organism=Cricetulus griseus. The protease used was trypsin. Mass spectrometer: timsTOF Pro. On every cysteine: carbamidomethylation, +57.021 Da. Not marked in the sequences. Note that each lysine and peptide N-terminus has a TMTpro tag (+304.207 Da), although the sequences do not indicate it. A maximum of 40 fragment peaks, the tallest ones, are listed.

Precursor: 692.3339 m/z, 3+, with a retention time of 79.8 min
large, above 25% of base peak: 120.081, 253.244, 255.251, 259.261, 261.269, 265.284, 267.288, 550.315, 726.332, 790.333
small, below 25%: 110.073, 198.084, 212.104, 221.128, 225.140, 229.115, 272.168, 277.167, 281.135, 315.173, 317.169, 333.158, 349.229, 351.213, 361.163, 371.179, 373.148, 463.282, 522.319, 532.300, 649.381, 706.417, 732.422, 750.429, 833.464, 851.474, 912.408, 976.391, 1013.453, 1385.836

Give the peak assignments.
y2 +PR = 272.168; y6 = 790.333; y8 +GE = 976.391; b2 +AS = 463.282; b3 +S = 550.315; b4 +V = 649.381; b5 +T = 750.429; b6 +T = 851.474; y6-CH4SO = 726.332; b3-H2O = 532.300; b5-H2O = 732.422; b6-H2O = 833.464; a3 = 522.319; imm F = 120.081

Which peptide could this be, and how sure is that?
1) ASSVTTFTGEPNM(+15.99)CPR, probability 99%

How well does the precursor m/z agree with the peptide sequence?
Referenced to the computed m/z of 692.3334, the error is +0.7 ppm.

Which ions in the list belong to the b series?
b2, b3, b4, b5 and b6.